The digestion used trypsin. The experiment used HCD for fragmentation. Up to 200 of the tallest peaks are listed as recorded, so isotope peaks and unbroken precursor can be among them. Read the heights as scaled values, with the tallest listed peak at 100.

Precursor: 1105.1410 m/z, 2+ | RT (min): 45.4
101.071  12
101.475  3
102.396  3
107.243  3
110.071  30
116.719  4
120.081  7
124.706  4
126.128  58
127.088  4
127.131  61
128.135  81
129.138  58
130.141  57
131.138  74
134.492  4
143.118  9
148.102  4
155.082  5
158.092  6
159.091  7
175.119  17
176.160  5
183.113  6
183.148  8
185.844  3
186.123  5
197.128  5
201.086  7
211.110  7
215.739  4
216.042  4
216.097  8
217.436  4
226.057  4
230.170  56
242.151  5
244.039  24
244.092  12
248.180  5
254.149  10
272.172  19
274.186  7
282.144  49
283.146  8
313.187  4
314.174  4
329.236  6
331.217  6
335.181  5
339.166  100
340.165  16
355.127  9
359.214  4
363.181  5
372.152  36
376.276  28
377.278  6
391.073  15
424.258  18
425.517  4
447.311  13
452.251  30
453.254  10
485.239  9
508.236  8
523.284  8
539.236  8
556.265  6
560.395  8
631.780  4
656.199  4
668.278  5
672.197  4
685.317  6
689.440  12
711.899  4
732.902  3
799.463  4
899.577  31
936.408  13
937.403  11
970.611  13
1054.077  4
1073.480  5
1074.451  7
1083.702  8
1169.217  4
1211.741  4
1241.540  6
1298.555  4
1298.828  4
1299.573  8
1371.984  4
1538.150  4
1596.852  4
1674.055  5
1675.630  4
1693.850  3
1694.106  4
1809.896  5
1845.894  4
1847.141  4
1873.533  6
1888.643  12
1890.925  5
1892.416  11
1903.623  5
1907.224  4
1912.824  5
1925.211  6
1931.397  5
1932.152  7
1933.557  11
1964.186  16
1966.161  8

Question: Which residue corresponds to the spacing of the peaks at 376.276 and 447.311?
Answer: The residue mass of alanine (A) is 71.037, which matches the gap of 71.035.

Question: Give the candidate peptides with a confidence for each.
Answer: NEQIAELLSGAIAPIELAK(+229.16)
Estimated confidence: 0.99

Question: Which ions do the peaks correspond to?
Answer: 376.28 = y1 | 447.31 = y2 | 560.40 = y3 | 689.44 = y4 | 899.58 = y6 | 970.61 = y7 | 1083.70 = y8 | 1211.74 = y10 | 1966.16 = y17 | 244.09 = b2 | 372.15 = b3 | 485.24 = b4 | 556.27 = b5 | 685.32 = b6 | 355.13 = b3-17 | 539.24 = b5-17 | 668.28 = b6-17 | 216.10 = a2 | 242.15 = internal GAI | 313.19 = internal QIA | 101.07 = immonium Q | 230.17 = intact tag | 126.13 = tag reporter | 127.13 = tag reporter | 128.14 = tag reporter | 129.14 = tag reporter | 130.14 = tag reporter | 131.14 = tag reporter | 377.28 = y1 iso1

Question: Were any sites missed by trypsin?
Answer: No missed cleavages.